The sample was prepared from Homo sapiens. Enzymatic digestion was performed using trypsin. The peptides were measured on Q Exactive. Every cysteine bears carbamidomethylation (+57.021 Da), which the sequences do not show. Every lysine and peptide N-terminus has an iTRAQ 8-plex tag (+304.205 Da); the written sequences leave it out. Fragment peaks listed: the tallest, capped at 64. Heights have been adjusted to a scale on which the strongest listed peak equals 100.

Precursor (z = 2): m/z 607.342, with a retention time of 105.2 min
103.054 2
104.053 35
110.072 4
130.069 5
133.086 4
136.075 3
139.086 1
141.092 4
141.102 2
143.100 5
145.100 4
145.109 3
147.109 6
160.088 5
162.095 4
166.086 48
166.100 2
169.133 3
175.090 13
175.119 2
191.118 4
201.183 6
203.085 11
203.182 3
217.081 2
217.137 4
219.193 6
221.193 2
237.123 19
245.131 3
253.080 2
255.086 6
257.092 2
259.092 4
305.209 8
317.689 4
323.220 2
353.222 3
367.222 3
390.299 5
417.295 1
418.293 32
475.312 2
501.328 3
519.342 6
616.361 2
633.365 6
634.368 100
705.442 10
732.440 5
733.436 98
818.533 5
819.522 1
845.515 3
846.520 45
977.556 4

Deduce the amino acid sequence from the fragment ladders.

Taking the precursor at m/z 607.342 with its charge of 2+, we get a neutral mass of 1212.669 Da.

Starting from a proton (1.007), the b series reads from the N-terminus:
b1 418.293: +417.286 = L/I with the terminal +304.21
b2 519.342: +101.049 = T
b3 634.368: +115.026 = D
b4 733.436: +99.068 = V
b5 846.520: +113.084 = L/I
b6 977.556: +131.036 = M
Subtracting water and the last b ion from MH+: 218.11 = perhaps A + F (order unknown)

Combined: LTDVLM{218.11}. These steps give only the mass of each gap. L is written for L/I.

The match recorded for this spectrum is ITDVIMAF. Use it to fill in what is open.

Gap 218.11 -> AF (218.106)
Peptide mass: 1212.673 Da (calculated).

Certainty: 99%
What each peak is: imm. M (104.053) | y(1) (166.086) | internal MA-CO (175.090) | internal MA (203.085) | internal TD (217.081) | internal IM-CO (217.137) | y(2) (237.123) | internal IM (245.131) | intact tag (305.209) | a(1) (390.299) | b(1) (418.293) | b(2)-H2O (501.328) | b(2) (519.342) | b(3)-H2O (616.361) | b(3) (634.368) | a(4) (705.442) | b(4) (733.436) | b(5) (846.520) | b(6) (977.556)